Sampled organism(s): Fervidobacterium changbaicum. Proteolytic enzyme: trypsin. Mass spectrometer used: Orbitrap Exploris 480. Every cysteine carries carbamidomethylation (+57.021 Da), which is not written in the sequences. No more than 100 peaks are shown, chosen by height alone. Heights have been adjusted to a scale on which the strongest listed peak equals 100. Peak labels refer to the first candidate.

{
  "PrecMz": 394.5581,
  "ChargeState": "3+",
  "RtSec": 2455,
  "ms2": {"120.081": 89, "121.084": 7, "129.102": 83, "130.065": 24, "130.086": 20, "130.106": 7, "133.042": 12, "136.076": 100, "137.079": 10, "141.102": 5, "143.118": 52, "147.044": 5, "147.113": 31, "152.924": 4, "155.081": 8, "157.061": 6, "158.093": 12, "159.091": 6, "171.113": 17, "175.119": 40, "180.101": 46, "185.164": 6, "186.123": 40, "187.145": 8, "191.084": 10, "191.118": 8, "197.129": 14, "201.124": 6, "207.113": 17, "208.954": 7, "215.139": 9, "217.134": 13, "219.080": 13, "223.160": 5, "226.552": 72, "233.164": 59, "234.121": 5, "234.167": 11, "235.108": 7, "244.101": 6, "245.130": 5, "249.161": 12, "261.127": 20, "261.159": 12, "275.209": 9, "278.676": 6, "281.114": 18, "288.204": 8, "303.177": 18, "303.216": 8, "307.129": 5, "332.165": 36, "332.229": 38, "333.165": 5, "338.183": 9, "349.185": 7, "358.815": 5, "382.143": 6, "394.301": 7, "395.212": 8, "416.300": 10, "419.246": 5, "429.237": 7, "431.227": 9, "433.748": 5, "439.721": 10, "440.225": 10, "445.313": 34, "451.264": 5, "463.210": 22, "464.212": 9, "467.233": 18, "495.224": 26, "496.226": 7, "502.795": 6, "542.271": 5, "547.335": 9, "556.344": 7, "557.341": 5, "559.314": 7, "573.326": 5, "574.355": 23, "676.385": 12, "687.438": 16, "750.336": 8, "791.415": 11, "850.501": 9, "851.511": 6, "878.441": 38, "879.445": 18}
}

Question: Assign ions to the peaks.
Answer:
- 147.113: y1
- 275.209: y2
- 332.229: y3
- 445.313: y4
- 223.160: y4++
- 574.355: y5
- 687.438: y6
- 850.501: y7
- 261.127: b2
- 332.165: b3
- 495.224: b4
- 129.102: y1-H2O
- 130.086: y1-NH3
- 556.344: y5-H2O
- 278.676: y5-H2O++
- 197.129: b2-CH4SO
- 431.227: b4-CH4SO
- 467.233: a4
- 382.143: int. M(+15.99)AY
- 136.076: imm. Y
- 130.106: y1-H2O isotope
- 137.079: imm. Y isotope
- 333.165: b3 isotope
- 496.226: b4 isotope
- 851.511: y7 isotope

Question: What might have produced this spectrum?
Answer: IM(+15.99)AYIEIGKK (99%)
Another precursor seems to contribute: MGLSDEMIRK [z=3] - y2 303.216, y3 416.300, y4 547.335, y5 676.385, y7 878.441